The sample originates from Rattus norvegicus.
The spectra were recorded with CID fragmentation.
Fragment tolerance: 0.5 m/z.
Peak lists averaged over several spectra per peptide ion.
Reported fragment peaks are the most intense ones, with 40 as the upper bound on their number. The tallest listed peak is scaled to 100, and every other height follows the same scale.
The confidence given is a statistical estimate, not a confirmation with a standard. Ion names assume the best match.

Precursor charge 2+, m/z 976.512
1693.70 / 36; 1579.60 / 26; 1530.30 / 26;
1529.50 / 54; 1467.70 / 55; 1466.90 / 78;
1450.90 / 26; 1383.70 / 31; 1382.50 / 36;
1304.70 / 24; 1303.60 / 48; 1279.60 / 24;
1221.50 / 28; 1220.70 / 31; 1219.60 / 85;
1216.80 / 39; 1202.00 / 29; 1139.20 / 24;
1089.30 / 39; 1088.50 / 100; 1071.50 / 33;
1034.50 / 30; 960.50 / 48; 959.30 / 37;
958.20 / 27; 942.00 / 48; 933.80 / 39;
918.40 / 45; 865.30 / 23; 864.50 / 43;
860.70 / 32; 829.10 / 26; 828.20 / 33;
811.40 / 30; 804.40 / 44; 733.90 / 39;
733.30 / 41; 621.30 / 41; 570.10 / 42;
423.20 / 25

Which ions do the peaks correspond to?
423.20 [y3 +YLK] | 570.10 [y4 +F] | 733.30 [y5 +Y] | 804.40 [y6 +A] | 918.40 [y7 +N] | 1088.50 [y9 +LG] | 1216.80 [y10 +Q] | 1303.60 [y11 +S] | 1466.90 [y12 +Y] | 733.90 [y12^2] | 1579.60 [y13 +I] | 864.50 [b8] | 1034.50 [b10 +LG] | 1219.60 [b12 +NA] | 1382.50 [b13 +Y] | 1529.50 [b14 +F] | 621.30 [a6] | 1089.30 [y9+i] | 1220.70 [b12+i] | 1304.70 [y11+i] | 1383.70 [b13+i] | 1530.30 [b14+i]

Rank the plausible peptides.
* TLSAIYSQLGNAYFYLK [99%]

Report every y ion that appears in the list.
y3, y4, y5, y6, y7, y9, y10, y11, y12 and y13.